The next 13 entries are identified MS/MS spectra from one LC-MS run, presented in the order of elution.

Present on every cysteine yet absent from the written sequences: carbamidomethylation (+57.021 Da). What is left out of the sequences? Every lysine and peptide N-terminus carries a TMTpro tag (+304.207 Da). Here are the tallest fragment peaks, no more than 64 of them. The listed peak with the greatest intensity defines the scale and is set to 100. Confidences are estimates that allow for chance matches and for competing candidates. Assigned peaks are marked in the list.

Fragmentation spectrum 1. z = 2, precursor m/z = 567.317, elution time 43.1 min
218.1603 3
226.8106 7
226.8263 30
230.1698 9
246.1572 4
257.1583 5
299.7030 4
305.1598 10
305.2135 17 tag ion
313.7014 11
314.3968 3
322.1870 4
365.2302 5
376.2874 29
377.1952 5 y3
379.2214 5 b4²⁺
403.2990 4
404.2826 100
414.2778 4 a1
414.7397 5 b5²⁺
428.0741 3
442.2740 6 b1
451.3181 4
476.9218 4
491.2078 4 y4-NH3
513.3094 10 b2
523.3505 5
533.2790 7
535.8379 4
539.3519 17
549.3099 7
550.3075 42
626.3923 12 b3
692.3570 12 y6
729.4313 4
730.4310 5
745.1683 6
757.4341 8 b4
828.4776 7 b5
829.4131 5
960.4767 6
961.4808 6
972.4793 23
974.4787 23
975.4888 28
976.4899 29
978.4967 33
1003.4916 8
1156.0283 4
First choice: HALMAMR (strong, 90%)
Stretches of unproven order: M6-R7

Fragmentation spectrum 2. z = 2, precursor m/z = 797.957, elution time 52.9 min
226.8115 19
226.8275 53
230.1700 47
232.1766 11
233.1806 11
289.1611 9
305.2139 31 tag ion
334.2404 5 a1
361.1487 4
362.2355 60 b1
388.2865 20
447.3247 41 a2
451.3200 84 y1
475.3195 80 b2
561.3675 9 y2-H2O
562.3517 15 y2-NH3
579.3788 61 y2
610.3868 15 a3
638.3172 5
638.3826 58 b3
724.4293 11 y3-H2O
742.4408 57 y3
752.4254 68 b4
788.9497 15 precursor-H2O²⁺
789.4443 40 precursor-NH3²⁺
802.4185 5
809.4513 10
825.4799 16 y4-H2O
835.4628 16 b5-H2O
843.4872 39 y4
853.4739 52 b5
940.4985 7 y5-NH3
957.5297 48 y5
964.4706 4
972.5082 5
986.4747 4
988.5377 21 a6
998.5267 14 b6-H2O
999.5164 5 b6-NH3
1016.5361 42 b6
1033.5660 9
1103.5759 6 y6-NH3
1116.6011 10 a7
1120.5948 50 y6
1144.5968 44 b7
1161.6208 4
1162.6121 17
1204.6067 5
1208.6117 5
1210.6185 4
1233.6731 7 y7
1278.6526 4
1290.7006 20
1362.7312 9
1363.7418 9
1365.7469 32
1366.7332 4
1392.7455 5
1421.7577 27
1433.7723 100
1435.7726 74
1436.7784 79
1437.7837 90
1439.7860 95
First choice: GIYNTYQK (very strong, 99%)
Stretches of unproven order: none

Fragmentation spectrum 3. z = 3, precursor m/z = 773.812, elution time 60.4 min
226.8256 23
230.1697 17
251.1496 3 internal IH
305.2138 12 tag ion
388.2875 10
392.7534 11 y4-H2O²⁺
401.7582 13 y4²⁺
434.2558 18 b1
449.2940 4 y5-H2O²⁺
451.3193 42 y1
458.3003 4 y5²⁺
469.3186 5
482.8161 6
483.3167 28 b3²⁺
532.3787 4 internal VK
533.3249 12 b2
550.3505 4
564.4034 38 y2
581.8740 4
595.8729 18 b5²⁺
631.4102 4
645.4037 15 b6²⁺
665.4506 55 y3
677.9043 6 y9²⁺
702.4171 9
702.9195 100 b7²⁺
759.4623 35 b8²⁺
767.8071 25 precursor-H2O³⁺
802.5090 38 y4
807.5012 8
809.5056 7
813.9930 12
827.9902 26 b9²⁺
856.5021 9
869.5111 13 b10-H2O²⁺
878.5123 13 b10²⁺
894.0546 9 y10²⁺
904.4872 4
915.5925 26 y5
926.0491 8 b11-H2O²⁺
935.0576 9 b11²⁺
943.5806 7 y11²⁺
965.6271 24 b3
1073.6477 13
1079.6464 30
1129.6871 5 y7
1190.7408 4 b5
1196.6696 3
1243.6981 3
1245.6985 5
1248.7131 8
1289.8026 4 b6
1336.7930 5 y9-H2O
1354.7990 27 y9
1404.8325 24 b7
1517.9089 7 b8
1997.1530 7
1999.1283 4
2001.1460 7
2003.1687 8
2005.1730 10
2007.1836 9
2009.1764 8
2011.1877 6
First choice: EVKPQVDIHTLK (very strong, 99%)
Stretches of unproven order: P4-Q5

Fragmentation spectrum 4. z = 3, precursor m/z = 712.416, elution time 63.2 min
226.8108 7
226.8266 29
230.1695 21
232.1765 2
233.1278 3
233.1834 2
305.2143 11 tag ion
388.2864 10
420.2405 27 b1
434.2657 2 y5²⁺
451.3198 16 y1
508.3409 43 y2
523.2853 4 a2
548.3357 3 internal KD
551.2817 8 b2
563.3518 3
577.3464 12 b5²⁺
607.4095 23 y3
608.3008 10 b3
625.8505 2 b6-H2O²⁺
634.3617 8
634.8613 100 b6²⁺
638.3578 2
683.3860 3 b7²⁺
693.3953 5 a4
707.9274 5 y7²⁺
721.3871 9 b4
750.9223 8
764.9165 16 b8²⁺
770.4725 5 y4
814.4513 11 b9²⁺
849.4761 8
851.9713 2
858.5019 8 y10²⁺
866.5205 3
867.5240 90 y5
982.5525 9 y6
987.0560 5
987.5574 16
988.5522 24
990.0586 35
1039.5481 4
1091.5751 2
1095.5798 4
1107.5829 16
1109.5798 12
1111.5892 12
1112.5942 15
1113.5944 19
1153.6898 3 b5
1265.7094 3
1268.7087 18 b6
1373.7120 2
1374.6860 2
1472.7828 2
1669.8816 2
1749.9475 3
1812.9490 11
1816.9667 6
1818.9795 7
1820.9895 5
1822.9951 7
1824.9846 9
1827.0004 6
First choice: DMGLKDPYVGK (very strong, 99%)
Stretches of unproven order: none

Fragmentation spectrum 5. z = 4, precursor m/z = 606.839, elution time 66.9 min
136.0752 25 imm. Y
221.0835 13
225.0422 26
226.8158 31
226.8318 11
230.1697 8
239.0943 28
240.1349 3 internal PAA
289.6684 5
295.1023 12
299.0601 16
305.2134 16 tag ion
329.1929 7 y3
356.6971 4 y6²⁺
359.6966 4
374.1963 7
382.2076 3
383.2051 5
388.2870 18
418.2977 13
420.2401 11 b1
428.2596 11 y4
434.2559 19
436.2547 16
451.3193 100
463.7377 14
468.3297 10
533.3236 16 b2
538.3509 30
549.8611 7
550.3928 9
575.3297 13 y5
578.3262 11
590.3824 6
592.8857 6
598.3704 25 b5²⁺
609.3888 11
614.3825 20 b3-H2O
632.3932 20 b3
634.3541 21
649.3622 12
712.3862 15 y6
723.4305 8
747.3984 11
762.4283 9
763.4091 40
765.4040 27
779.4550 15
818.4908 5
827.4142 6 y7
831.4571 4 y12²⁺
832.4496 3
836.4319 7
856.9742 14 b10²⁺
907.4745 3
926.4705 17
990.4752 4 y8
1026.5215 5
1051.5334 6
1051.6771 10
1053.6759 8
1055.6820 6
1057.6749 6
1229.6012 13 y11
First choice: DIVMKPAAYDHFVGPR (very strong, 99%)
Stretches of unproven order: P6-A8, G14-R16
Probably mixed in: LCANYIDNVK (3+), giving y1 451.3193, b2 578.3262, b3 649.3622, b4 763.4091, y4 779.4550, b5 926.4705

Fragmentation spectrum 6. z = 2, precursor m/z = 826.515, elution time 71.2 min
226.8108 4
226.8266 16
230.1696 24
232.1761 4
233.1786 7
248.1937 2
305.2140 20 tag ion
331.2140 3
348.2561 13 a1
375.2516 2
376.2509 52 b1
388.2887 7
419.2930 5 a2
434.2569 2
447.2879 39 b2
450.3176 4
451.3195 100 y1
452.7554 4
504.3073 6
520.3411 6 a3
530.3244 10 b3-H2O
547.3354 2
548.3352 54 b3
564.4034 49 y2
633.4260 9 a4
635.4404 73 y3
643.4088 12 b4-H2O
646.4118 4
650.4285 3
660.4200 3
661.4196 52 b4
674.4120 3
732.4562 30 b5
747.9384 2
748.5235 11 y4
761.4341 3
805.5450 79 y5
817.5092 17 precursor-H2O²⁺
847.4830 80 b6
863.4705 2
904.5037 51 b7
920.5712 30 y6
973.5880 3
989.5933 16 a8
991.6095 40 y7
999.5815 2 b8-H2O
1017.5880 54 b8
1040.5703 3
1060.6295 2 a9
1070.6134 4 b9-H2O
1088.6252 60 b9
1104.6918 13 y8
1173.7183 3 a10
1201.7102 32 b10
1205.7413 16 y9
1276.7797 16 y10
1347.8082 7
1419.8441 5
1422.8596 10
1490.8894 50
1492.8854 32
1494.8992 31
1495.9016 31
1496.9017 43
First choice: AATIADGIAIK (very strong, 99%)
Stretches of unproven order: none

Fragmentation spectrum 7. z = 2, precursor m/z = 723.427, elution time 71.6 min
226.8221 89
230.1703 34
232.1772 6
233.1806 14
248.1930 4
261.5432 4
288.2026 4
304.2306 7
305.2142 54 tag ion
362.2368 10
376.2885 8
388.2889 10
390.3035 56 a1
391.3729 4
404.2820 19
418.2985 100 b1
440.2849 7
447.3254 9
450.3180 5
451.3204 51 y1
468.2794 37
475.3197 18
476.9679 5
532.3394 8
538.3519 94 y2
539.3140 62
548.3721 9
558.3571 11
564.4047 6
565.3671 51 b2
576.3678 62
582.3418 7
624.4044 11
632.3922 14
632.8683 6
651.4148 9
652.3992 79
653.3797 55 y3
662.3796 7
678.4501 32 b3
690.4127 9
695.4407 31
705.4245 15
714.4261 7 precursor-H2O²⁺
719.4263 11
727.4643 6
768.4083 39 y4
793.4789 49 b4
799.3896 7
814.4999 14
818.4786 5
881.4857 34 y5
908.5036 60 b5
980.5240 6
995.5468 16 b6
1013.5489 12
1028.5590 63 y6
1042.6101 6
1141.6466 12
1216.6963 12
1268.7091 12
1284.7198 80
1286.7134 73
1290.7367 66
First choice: IFLDDSK (very strong, 99%)
Stretches of unproven order: none

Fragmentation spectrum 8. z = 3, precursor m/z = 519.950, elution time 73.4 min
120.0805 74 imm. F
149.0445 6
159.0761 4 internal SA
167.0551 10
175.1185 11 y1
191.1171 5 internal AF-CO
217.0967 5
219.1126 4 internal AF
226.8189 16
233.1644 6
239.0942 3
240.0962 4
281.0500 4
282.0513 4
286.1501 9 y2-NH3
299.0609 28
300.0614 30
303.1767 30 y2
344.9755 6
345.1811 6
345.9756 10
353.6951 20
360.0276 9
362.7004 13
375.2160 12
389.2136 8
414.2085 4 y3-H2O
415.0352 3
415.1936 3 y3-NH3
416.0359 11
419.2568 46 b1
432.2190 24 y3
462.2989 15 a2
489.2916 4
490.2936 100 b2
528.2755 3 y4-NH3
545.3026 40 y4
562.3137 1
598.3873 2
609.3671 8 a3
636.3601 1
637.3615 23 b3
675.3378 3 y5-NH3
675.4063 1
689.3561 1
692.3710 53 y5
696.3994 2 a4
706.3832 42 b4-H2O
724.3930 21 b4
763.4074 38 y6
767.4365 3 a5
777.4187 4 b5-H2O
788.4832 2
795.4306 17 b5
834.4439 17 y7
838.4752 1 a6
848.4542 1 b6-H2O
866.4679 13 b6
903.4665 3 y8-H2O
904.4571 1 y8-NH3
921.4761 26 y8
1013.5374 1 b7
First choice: NAFSAAFLEQR (very strong, 99%)
Stretches of unproven order: none

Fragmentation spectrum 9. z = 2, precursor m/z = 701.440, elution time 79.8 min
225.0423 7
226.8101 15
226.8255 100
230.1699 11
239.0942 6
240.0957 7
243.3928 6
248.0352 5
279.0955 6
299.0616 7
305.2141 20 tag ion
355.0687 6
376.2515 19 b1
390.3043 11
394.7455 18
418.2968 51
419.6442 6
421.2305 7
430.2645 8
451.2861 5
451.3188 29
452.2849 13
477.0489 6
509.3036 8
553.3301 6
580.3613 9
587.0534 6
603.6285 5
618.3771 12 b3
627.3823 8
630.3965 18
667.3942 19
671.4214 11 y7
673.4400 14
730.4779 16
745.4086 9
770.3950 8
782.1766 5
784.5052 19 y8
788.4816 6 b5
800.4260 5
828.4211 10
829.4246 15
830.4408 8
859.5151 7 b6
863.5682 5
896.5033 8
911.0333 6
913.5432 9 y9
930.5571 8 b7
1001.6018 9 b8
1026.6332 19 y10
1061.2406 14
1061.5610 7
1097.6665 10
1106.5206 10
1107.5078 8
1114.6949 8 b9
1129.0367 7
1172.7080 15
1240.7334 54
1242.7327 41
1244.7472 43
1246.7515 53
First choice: AIEIGAAALIR (strong, 90%)
Stretches of unproven order: I10-R11

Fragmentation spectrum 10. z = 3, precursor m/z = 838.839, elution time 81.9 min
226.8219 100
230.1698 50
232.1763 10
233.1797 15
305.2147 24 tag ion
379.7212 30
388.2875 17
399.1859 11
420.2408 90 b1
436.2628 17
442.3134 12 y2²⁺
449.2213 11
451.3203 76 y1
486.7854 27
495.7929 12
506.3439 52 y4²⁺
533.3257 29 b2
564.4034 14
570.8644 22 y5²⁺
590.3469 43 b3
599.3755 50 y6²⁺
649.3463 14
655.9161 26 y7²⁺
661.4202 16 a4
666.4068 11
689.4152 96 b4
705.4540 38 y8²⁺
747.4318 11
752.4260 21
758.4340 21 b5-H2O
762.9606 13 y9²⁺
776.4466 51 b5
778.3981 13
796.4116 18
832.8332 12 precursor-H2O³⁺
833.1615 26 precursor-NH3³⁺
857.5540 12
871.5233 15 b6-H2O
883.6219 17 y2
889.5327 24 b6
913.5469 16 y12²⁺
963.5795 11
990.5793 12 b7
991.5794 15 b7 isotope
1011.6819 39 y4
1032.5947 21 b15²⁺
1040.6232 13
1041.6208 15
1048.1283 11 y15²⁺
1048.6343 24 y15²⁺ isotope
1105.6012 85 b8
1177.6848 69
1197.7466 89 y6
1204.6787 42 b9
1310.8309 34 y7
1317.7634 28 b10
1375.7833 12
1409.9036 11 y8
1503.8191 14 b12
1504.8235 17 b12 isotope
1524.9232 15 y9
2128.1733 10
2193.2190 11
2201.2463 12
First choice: DLGVSLTDVIGEGAKK (very strong, 99%)
Stretches of unproven order: G13-A14

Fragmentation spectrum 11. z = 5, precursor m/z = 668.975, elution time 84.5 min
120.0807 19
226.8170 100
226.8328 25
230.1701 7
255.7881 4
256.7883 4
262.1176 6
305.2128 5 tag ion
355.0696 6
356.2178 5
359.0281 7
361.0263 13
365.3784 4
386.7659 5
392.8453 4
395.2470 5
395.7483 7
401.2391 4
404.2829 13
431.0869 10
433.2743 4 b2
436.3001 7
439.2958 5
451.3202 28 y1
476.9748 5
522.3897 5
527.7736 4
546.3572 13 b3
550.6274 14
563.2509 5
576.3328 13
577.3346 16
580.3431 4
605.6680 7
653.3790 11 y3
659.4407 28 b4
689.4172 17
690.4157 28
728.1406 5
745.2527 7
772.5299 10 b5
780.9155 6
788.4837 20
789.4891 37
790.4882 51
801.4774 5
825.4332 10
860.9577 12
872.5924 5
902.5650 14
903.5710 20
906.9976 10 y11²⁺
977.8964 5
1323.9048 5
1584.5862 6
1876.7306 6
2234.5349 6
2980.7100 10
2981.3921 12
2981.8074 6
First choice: GALLLVSDNPMIPDGVKTEESDK (strong, 90%)
Stretches of unproven order: G1-A2, V6-I12, P13-E20, S21-D22

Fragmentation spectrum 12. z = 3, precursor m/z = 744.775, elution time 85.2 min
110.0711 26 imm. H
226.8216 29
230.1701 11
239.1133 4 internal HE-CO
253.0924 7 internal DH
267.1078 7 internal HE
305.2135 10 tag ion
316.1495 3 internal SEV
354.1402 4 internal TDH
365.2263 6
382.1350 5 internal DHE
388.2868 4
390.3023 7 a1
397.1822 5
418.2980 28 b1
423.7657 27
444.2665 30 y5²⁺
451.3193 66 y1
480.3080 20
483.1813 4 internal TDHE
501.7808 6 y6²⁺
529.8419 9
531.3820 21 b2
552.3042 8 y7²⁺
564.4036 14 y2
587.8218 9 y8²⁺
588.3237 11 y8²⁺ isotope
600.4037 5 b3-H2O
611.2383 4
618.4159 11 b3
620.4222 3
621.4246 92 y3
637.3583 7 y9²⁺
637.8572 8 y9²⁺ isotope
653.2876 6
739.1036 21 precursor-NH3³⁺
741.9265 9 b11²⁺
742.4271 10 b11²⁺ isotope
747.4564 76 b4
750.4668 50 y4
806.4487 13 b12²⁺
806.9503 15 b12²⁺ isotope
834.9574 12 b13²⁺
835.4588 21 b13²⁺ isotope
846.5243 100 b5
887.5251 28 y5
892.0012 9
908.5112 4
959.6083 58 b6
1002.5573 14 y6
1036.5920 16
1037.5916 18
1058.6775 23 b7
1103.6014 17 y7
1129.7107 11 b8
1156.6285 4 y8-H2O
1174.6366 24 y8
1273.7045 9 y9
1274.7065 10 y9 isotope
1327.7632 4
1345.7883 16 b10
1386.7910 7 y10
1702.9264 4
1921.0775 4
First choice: LLSEVIVATDHEGIK (very strong, 99%)
Stretches of unproven order: none

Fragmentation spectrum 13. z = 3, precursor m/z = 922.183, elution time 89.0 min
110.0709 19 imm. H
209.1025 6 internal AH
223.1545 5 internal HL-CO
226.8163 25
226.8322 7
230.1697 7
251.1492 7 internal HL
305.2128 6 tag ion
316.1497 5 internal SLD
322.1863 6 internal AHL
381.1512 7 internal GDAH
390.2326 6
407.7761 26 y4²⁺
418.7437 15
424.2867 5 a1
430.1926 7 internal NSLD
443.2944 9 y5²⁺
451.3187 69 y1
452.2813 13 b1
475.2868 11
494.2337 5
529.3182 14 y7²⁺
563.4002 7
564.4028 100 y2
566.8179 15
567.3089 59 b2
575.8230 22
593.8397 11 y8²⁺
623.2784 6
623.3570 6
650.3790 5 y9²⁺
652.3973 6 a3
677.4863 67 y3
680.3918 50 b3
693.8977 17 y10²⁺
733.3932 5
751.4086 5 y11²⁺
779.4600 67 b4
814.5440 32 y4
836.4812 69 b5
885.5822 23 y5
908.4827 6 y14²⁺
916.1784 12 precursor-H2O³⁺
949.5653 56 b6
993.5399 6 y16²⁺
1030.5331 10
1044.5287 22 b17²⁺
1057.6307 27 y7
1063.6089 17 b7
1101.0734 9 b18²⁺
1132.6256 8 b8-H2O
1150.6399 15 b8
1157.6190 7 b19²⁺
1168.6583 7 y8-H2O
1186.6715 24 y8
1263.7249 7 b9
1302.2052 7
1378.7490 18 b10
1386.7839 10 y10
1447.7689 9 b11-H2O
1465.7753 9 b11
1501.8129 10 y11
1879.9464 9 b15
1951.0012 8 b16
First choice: FDIVGINSLDSIEGDAHLLK (very strong, 99%)
Stretches of unproven order: G14-D15

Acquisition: The sample analysed here came from Bdellovibrio bacteriovorus HD100. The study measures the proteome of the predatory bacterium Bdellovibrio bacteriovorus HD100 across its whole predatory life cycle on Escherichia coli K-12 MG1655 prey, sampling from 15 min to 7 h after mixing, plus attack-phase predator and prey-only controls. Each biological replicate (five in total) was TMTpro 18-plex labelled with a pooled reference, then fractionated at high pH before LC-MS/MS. Conditions of this sample: strain: HD100 and K-12 MG1655; material: cell pellet; genotype: wild type; medium: Ca/HEPES buffer. Digestion: trypsin. Spectra from Orbitrap Fusion Lumos.